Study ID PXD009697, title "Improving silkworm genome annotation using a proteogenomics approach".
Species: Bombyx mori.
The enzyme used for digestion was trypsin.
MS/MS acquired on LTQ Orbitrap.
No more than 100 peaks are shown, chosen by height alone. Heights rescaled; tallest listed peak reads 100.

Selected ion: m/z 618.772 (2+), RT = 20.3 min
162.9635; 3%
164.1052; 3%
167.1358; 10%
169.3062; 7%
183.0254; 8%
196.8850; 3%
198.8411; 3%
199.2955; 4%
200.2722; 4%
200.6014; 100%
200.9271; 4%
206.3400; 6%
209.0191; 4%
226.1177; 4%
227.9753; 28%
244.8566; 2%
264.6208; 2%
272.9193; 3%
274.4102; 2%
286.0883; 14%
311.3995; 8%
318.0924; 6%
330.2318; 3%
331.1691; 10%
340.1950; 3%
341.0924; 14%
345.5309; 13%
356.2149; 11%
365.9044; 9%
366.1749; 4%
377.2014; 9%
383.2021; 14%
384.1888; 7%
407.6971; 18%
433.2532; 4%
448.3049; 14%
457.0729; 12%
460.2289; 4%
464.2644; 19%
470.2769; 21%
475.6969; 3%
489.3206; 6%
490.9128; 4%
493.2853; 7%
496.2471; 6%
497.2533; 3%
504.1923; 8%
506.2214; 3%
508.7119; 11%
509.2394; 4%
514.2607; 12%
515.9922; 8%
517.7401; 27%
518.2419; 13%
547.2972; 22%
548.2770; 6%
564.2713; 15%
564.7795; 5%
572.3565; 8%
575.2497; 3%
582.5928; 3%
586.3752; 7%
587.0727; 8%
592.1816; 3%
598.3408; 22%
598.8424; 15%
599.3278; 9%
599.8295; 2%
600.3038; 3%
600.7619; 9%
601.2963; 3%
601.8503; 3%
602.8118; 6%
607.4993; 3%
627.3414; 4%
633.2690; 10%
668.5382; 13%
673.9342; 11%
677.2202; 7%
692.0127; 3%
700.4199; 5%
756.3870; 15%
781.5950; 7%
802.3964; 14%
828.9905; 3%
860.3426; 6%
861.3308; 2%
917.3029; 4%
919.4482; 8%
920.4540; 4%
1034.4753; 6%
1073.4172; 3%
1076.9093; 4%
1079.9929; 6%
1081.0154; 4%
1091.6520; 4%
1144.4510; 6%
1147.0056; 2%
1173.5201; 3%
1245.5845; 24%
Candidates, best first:
* SN(+0.98)DYELHTEK	0.90
Calculated monoisotopic mass: 1235.5306 Da; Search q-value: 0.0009; Order taken from the database: T8-K10
Explained peaks: 517.7401 [y8++], 756.3870 [y6+], 518.2419 [y8++ isotope], 514.2607 [y4+], 377.2014 [y3+], 919.4482 [y7+], 1034.4753 [y8+], 318.0924 [b3+], 860.3426 [b7+], 496.2471 [y4-H2O+], 460.2289 [y7++], 627.3414 [y5+], 920.4540 [y7+ isotope], 575.2497 [y9++], 592.1816 [b5-H2O+], 497.2533 [y4-H2O+ isotope]